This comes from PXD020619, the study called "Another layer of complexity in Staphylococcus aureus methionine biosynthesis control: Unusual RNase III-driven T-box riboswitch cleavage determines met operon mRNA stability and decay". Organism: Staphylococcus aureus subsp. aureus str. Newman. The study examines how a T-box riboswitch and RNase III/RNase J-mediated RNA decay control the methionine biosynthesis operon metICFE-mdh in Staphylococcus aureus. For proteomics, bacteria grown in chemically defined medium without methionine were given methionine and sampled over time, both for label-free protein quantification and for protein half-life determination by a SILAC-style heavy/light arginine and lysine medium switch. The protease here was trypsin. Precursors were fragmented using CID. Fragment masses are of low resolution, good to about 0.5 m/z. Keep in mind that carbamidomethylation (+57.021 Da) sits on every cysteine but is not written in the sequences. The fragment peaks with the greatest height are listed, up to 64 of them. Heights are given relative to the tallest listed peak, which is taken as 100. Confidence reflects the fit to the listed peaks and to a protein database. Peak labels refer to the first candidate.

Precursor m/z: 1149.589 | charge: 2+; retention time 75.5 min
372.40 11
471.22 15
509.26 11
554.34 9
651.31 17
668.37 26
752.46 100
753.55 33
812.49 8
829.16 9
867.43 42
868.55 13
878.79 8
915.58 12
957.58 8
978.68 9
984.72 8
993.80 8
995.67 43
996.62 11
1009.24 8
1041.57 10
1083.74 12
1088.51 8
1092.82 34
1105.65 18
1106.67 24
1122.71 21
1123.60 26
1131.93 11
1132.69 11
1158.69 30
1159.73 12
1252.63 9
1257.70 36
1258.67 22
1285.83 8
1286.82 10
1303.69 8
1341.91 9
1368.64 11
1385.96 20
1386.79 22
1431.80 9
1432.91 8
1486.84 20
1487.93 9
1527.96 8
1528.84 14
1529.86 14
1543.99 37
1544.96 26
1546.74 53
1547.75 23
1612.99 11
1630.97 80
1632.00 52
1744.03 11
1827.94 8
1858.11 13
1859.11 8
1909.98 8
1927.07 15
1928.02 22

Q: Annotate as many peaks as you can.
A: y3 (372.40), y4 (471.22), y7 (752.46), y8 (867.43), y9 (995.67), y10 (1158.69), y11 (1257.70), y12 (1385.96), y13 (1486.84), y14 (1543.99), y15 (1630.97), y16 (1744.03), y17 (1858.11), y18^2+ (993.80), y20^2+ (1092.82), b6 (668.37), b8 (812.49), b10 (1041.57), b12 (1303.69), b13 (1431.80), b14 (1546.74), b17 (1827.94), b18 (1927.07), y9-17 (978.68), y18-18^2+ (984.72), y20-18^2+ (1083.74), b6-17 (651.31), b11-18 (1122.71), b11-17 (1123.60), b12-18 (1285.83), b14-18 (1528.84), b18-17 (1909.98), y7 13C (753.55), y8 13C (868.55), y9 13C (996.62), y10 13C (1159.73), y11 13C (1258.67), y12 13C (1386.79), b13 13C (1432.91), y13 13C (1487.93), b14-18 13C (1529.86), y14 13C (1544.96), b14 13C (1547.75), y15 13C (1632.00), y17 13C (1859.11)

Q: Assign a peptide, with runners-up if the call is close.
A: NPTQNISGTQVYQDPAIVQPK, probability 0.99

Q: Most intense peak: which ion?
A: m/z 752.46 is y7: the last 7 residues (PAIVQPK), charge 1+.